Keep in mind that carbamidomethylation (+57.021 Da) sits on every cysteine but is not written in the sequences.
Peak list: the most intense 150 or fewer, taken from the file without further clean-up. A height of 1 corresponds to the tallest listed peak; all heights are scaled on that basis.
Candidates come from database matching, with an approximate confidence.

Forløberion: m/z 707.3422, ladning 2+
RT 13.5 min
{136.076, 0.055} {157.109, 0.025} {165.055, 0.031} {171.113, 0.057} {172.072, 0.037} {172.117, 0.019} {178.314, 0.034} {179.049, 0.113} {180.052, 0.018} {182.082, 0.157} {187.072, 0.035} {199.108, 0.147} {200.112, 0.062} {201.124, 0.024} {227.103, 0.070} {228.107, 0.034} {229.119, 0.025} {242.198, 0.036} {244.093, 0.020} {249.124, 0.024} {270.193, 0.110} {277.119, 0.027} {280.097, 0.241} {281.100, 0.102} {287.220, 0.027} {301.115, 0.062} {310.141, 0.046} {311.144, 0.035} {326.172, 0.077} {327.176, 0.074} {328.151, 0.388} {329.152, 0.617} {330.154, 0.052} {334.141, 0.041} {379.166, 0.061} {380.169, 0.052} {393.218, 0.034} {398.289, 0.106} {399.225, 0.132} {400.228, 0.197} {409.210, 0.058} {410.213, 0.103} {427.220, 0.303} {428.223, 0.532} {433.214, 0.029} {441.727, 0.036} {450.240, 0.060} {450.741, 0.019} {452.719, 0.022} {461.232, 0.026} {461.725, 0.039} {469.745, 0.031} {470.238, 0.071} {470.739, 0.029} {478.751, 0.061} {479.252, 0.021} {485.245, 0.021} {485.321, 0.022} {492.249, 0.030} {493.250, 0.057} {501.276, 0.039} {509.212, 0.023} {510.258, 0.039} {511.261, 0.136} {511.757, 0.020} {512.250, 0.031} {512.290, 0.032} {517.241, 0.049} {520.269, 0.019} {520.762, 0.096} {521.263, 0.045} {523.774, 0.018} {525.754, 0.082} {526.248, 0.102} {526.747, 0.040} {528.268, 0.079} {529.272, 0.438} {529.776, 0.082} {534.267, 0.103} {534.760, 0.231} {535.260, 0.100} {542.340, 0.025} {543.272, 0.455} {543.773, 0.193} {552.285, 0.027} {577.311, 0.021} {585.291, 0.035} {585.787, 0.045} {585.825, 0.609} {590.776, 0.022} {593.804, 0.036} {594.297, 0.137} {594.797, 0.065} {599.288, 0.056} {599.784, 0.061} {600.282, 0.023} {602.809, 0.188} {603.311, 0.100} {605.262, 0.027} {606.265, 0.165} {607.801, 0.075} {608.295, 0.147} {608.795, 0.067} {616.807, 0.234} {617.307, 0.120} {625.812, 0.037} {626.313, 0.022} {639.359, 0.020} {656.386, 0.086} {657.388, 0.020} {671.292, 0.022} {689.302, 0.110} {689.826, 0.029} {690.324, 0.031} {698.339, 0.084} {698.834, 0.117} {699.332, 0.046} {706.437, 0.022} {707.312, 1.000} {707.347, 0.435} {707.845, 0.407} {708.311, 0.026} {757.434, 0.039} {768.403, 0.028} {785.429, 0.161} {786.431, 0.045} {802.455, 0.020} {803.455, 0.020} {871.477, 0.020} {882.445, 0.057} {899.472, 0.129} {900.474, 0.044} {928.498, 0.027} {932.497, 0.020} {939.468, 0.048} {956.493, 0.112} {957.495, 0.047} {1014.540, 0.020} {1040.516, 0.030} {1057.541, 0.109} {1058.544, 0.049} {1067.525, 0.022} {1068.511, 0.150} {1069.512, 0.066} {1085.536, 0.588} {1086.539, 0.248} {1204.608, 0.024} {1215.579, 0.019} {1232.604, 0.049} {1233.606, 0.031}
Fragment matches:
m/z 182.082: y1
m/z 329.152: y2
m/z 270.193: b2
m/z 398.289: b3
m/z 485.321: b4
m/z 542.340: b5
m/z 656.386: b6
m/z 785.429: b7
m/z 393.218: b7++
m/z 899.472: b8
m/z 450.240: b8++
m/z 956.493: b9
m/z 478.751: b9++
m/z 1085.536: b10
m/z 543.272: b10++
m/z 1232.604: b11
m/z 616.807: b11++
m/z 639.359: b6-NH3
m/z 768.403: b7-NH3
m/z 882.445: b8-NH3
m/z 441.727: b8-NH3++
m/z 939.468: b9-NH3
m/z 469.745: b9-H2O++
m/z 470.238: b9-NH3++
m/z 1067.525: b10-H2O
m/z 1068.511: b10-NH3
m/z 534.267: b10-H2O++
m/z 534.760: b10-NH3++
m/z 1215.579: b11-NH3
m/z 607.801: b11-H2O++
m/z 608.295: b11-NH3++
m/z 242.198: a2
m/z 757.434: a7
m/z 871.477: a8
m/z 928.498: a9
m/z 1057.541: a10
m/z 1204.608: a11
m/z 698.339: prec-H2O++
m/z 698.834: prec-NH3++
m/z 707.347: prec++
m/z 172.072: int GN
m/z 187.072: int GE
m/z 244.093: int NE
m/z 249.124: int EF-CO
m/z 277.119: int EF
m/z 301.115: int GNE
m/z 334.141: int GEF
m/z 136.076: imm. Y
m/z 330.154: y2 M+1
m/z 450.741: b8++ M+1
m/z 470.739: b9-NH3++ M+1
m/z 479.252: b9++ M+1
m/z 535.260: b10-NH3++ M+1
m/z 543.773: b10++ M+1
m/z 608.795: b11-NH3++ M+1
m/z 617.307: b11++ M+1
m/z 657.388: b6 M+1
m/z 699.332: prec-NH3++ M+1
m/z 707.845: prec++ M+1
m/z 786.431: b7 M+1
m/z 900.474: b8 M+1
m/z 957.495: b9 M+1
m/z 1058.544: a10 M+1
m/z 1069.512: b10-NH3 M+1
m/z 1086.539: b10 M+1
m/z 1233.606: b11 M+1
Best candidate: RIKSGNENGEFY (confidence 99%)
Modifications: none | Precursor error: +1.0 ppm | Backbone bonds with an ion: 10 of 11 | Observed mass: 1412.670 Da | Residues the ladder does not order: R1-I2

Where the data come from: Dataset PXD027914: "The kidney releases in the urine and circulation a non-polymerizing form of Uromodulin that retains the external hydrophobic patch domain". This sample is of Homo sapiens origin. Sample details: method: Orbitrap Fusion Lumos, chymotrypsin digest, EThcD. Proteolytic enzyme: chymotrypsin. The data were collected using HCD fragmentation.